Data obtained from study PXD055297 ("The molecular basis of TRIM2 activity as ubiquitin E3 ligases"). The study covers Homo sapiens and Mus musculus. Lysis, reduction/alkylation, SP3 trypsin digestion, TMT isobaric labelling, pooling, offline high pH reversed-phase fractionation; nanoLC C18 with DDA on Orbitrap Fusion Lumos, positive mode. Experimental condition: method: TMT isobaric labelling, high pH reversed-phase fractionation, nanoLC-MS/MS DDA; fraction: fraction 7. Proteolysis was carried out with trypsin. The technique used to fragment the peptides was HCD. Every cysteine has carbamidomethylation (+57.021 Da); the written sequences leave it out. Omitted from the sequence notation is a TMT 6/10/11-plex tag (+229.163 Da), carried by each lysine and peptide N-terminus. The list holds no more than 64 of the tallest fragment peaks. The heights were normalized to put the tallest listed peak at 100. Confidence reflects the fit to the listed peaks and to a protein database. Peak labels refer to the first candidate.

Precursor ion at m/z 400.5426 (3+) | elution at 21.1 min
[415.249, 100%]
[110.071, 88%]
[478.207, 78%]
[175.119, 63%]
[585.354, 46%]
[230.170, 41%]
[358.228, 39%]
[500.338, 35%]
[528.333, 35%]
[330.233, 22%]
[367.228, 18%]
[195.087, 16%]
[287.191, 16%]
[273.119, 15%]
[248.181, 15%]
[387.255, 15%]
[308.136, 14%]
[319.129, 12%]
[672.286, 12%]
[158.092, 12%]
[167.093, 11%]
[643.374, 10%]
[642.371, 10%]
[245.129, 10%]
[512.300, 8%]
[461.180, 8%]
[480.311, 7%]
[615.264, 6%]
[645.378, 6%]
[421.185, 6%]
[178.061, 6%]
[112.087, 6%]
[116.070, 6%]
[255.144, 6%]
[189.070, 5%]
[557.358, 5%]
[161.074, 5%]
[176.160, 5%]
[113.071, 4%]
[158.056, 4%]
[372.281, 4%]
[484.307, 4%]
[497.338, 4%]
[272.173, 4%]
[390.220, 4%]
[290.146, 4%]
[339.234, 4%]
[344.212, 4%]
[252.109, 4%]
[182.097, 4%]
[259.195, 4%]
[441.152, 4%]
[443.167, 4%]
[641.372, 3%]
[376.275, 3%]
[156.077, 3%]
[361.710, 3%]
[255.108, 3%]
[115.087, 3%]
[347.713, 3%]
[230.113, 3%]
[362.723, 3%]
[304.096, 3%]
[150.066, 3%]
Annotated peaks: {"imm. H": 110.071, "imm. R-NH3": 112.087, "y1-NH3": 158.092, "internal GM-CO": 161.074, "internal GH-CO": 167.093, "y1": 175.119, "internal GM": 189.070, "internal GH": 195.087, "cleaved tag": 230.170, "internal GHG": 252.109, "a1": 259.195, "y2-NH3": 273.119, "b1": 287.191, "y2": 290.146, "internal GMD": 304.096, "y5^2": 308.136, "a2": 330.233, "b2": 358.228, "b6^2": 361.710, "a3": 387.255, "b7^2": 390.220, "b3": 415.249, "y3": 421.185, "internal HGMD": 441.152, "y4-NH3": 461.180, "y4": 478.207, "a4": 500.338, "b4": 528.333, "a5": 557.358, "b5": 585.354, "y5": 615.264, "y6": 672.286}
Shortlist:
  GAGLGHGMDR: 99%
Modifications: only the fixed ones
Calculated monoisotopic mass: 1198.6080 Da
Matched intensity: 79%
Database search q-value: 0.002